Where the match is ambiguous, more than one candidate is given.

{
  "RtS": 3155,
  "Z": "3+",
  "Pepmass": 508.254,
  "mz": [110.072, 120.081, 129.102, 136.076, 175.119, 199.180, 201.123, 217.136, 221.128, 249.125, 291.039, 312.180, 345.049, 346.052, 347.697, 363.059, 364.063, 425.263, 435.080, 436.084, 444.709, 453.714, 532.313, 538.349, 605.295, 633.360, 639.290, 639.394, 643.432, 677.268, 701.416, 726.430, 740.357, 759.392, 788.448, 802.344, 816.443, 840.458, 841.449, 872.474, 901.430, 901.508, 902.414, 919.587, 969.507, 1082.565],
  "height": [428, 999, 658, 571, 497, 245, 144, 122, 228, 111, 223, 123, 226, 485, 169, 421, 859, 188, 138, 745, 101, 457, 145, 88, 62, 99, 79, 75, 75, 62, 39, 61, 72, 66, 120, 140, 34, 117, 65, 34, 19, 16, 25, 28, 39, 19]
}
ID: (pyro)-QALEEENSTILHR, 99%
Modified residues: cyclisation to pyroglutamate on the N-terminus
Formula: C64H103N19O24
Theoretical neutral mass: 1521.7423 Da
Bonds covered: 8 of 12
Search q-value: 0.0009
From protein: Inactive histone-lysine N-methyltransferase 2E (Kmt2e, Q3UG20)
Order not shown by the fragments: Q1-E5
Identified fragments:
110.072 → H immonium
175.119 → y1
312.180 → y2
425.263 → y3
538.349 → y4
605.295 → y10-H2O++
639.394 → y5
726.430 → y6
840.458 → y7
969.507 → y8

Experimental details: The material is from Mus musculus. Sample details: material: nuclear extract; extract: GFP-trap immunoprecipitate. Peptides were generated by digestion with trypsin. Instrument: Q Exactive HF-X, HCD.